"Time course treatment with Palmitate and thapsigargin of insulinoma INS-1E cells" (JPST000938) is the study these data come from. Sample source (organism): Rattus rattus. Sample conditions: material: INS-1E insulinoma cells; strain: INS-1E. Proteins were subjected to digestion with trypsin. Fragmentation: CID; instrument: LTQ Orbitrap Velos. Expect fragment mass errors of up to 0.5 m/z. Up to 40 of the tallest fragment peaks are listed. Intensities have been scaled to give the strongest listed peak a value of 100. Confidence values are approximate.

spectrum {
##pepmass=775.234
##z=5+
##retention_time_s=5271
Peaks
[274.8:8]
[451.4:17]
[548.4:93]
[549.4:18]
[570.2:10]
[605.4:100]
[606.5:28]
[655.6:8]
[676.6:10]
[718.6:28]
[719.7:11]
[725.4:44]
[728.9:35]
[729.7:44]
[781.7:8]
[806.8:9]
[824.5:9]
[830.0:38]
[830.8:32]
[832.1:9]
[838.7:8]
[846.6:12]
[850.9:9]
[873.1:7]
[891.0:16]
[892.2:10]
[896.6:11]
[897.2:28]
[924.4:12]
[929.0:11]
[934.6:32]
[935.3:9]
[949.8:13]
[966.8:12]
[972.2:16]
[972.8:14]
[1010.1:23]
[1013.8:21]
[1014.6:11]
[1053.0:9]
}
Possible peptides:
1. [iTRAQ8plex]-K[iTRAQ8plex]LGLC[Carbamidomethyl]EFPDNDQFSNLEALLIQIGPK[iTRAQ8plex] - 0.90
Monoisotopic mass: 3871.1322 Da | Matched intensity: 49% | Backbone bonds with an ion: 10 of 25 | Precursor neutral mass: 3871.134 Da
Peak labels: y(1) at 451.4; y(2) at 548.4; y(2)²⁺ at 274.8; y(3) at 605.4; y(4) at 718.6; y(5) at 846.6; y(13)²⁺ at 850.9; y(14)²⁺ at 924.4; b(6)²⁺ at 655.6; b(7)²⁺ at 728.9; b(11)²⁺ at 949.8; b(12)²⁺ at 1013.8; y(2) isotope at 549.4; y(3) isotope at 606.5; y(4) isotope at 719.7